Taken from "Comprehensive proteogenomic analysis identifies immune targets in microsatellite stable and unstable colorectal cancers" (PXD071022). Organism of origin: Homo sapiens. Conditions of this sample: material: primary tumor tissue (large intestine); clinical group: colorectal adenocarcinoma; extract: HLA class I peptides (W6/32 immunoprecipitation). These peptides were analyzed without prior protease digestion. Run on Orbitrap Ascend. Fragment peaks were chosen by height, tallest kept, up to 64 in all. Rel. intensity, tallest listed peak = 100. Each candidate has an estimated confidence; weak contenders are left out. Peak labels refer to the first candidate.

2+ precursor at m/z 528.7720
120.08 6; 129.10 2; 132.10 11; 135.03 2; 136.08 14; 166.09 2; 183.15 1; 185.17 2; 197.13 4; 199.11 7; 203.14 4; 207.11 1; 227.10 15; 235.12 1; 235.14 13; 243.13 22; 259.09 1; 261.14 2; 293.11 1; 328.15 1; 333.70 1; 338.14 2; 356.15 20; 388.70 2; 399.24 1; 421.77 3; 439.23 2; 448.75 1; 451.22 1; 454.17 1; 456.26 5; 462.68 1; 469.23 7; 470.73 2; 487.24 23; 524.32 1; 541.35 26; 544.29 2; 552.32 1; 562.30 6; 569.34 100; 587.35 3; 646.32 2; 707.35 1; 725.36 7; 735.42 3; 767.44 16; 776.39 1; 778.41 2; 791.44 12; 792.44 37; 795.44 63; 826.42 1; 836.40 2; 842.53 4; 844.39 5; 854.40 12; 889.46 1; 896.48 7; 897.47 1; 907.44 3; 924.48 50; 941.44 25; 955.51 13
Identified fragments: y1 = 132.10 | y2 = 203.14 | b2 = 235.12 | b5 = 562.30 | b6 = 725.36 | b7 = 854.40 | b5-H2O = 544.29 | b6-H2O = 707.35 | b7-H2O = 836.40 | b8-H2O = 907.44 | imm Y = 136.08
Assignment: HPDVLYEAL [0.90]
PTMs: none; Molecular formula: C49H73N11O15; Calculated mass: 1055.5288 Da; Precursor mass error: +0.6 ppm; Protein: Helicase ARIP4 (RAD54L2, Q9Y4B4); Species: Homo sapiens; Residues whose order the peaks leave open: H1-P2, D3-L5
Looks chimeric with: RELGLPEEL, charge 2, m/z 528.29; its peaks: y2 = 261.14 | b3 = 399.24 | b4 = 456.26 | y4 = 487.24 | b5 = 569.34 | b7 = 795.44 | b8 = 924.48